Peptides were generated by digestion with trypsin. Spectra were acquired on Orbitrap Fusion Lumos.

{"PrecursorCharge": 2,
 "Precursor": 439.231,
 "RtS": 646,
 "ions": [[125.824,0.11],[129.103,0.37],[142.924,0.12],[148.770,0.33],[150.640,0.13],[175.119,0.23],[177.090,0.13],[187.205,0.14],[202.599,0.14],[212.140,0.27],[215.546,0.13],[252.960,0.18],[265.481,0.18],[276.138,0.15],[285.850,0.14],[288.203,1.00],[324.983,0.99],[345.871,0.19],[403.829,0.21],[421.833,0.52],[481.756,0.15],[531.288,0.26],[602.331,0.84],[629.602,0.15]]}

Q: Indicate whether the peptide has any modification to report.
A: Yes, the peptide bears oxidation on M1.

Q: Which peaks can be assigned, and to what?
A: 175.12 y1 +R, 288.20 y2 +L, 531.29 y4 +QD, 602.33 y5 +A, 276.14 b2 +M[Oxidation]K, 212.14 b2-CH4SO

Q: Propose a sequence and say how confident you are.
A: {"M[Oxidation]KAQDLR": "very high"}